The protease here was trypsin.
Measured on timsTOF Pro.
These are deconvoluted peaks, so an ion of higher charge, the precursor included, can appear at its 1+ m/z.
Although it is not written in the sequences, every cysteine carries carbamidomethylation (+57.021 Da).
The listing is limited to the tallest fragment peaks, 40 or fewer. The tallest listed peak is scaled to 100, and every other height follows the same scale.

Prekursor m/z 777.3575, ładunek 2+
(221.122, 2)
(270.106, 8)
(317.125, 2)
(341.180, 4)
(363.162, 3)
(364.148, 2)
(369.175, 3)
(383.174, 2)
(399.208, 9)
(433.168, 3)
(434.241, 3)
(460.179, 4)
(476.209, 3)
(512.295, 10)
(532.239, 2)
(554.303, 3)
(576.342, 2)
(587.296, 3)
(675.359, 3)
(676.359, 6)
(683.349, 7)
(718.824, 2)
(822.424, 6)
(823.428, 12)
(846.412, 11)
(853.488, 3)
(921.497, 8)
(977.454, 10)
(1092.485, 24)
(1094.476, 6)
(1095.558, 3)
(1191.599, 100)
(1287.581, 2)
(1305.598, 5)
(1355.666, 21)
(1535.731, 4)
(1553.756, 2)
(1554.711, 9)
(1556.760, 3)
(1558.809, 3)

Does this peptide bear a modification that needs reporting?
None to report.

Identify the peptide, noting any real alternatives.
TFNVDMYEEIHR (0.99)

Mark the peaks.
{"363.162": "b3", "554.303": "y4", "683.349": "y5", "846.412": "y6", "977.454": "y7", "1092.485": "y8", "1287.581": "y10-H2O", "1305.598": "y10"}

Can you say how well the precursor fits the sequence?
A theoretical m/z of 777.3563 puts the error at +1.6 ppm.

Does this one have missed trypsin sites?
Missed sites: 0.

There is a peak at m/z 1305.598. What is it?
The ion at m/z 1305.598 is y10, corresponding to the last 10 residues (NVDMYEEIHR), charge 1+.

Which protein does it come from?
COP9 signalosome complex subunit 1 (GPS1, Q13098), residues 85 to 96.